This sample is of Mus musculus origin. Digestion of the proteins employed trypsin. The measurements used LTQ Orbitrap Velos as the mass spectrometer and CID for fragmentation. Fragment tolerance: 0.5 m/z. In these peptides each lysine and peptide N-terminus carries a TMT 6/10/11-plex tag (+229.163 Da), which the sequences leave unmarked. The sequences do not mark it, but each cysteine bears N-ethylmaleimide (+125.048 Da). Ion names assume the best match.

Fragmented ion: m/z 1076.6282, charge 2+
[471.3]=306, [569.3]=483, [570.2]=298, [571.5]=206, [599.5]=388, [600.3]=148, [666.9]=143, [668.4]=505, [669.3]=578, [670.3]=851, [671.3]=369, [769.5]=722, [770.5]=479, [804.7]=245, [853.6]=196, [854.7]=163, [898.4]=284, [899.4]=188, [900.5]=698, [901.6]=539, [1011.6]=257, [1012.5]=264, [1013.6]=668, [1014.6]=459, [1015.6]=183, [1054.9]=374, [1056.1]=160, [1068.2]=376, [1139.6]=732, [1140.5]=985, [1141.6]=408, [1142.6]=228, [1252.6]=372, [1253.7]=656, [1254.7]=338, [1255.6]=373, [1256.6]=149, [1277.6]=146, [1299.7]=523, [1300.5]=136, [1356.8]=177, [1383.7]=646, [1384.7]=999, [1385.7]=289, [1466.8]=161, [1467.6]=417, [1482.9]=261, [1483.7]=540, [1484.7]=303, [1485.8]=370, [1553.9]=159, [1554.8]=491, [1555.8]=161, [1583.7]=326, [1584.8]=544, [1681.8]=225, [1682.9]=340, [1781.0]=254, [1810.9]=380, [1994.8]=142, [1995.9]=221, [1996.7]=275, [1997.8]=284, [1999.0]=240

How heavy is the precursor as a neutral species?
Result 2151.242 Da; calc: (m/z − 1.00728) × 2.

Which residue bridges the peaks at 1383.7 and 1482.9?
That is a gap of 99.2, so it matches valine (V) (residue mass 99.1).

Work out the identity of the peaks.
y5 569.3 | y6 668.4 | y8 898.4 | y9 1011.6 | y11 1139.6 | y12 1252.6 | y13 1383.7 | y14 1482.9 | y15 1553.9 | y16 1681.8 | b2 471.3 | b3 599.5 | b4 670.3 | b5 769.5 | b6 900.5 | b7 1013.6 | b12-H2O 1466.8 | a3 571.5 | b3 isotope 600.3 | b4 isotope 671.3 | y8 isotope 899.4 | b7 isotope 1014.6

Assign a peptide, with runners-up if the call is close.
LQQAVMLGALTEVPVPTR
Estimated confidence: high, 99%

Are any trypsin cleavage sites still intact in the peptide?
Count: 0.

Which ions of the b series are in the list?
b2, b3, b4, b5, b6 and b7.

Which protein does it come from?
Electrogenic sodium bicarbonate cotransporter 1 (Slc4a4, O88343), residues 305 to 322.

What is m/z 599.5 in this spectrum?
The signal at m/z 599.5 is annotated b3: the first 3 residues (LQQ), charge 1+.